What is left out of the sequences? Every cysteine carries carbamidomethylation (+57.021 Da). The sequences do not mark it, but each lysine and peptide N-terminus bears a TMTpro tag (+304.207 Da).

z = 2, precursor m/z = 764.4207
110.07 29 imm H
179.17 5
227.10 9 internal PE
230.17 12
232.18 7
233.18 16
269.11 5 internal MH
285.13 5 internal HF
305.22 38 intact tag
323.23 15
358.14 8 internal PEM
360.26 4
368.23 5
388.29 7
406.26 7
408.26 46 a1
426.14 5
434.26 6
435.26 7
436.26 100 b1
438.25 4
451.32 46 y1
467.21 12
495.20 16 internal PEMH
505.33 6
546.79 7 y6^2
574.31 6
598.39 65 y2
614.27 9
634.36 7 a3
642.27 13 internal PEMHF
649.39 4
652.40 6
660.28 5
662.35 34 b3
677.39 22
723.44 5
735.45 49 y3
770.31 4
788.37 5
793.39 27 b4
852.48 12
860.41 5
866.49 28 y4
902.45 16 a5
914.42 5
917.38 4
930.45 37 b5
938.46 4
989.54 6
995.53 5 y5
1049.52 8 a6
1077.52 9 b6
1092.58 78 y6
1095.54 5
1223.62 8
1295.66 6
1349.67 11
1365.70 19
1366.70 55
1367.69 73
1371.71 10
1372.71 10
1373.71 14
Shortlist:
  MPEMHFK (99%)
PTMs: only the fixed ones | Elemental formula: C57[13C]14H112N12[15N]4O16S2 | Monoisotopic mass: 1526.8235 Da | Share of listed intensity explained: 61% | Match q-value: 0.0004 | Precursor neutral mass: 1526.827 Da | Order not fixed by the main ion series: none

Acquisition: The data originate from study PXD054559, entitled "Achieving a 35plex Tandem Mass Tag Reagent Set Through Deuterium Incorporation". Species: Homo sapiens. Experimental condition: material: cells. Digested with trypsin. Ions fragmented via HCD.